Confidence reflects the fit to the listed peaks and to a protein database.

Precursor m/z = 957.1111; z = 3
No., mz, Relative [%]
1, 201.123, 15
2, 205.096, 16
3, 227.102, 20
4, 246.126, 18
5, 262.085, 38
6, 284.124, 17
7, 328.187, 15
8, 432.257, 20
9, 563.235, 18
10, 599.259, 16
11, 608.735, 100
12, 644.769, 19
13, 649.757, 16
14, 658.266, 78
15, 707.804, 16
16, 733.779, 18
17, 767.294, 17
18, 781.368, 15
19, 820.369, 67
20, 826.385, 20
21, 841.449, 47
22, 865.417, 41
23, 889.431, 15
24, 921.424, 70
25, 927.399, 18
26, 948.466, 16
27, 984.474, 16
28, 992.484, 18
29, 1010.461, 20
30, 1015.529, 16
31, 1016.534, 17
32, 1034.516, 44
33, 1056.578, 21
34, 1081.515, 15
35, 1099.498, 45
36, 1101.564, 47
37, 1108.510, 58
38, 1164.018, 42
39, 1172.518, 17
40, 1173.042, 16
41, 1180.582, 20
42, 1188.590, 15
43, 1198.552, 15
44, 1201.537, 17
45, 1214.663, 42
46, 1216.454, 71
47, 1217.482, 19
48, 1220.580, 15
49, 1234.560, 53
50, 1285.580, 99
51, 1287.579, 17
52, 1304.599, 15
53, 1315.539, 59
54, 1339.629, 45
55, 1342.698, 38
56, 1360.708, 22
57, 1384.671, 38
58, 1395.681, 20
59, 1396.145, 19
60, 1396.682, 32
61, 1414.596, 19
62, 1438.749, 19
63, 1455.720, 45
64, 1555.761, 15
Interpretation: ANEFHDVNC[Carbamidomethyl]EVVAVSVDSHFSHLAW (confidence 99%)
Error: +6.6 ppm | From protein: Thioredoxin-dependent peroxide reductase, mitochondrial (PRDX3, P30048) | Location: 119-143 | Protein's organism: Homo sapiens | Stretches of unproven order: A1-H5, D6-N8, C9-E10, S18-S21, H22-A24
Identified fragments: y(1) at 205.096, internal-EVV at 328.187, b(5) at 599.259, b(10) 2+ at 608.735, b(11)-NH3 2+ at 649.757, b(11) 2+ at 658.266, b(12) 2+ at 707.804, b(8) at 927.399, y(8) at 984.474, y(9) at 1099.498, b(21)-NH3 2+ at 1164.018, b(21) 2+ at 1172.518, y(10) at 1198.552, b(10) at 1216.454, y(11) at 1285.580, b(11) at 1315.539, y(12) at 1384.671, b(12) at 1414.596, y(13) at 1455.720

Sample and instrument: In terms of species, the sample is from Homo sapiens. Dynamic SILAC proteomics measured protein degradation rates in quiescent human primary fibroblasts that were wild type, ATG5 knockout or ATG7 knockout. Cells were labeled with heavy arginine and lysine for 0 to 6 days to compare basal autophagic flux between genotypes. Recorded for this sample: strain: HCA2-hTert; material: primary fibroblasts; genotype: ATG7 knockout; treatment: heavy SILAC labeling (13C6 Arg, 13C6 Lys); time: 4 days of labeling; medium: SILAC MEM with 15% dialyzed FBS; setting: confluent quiescent culture. Peptide fragmentation: HCD.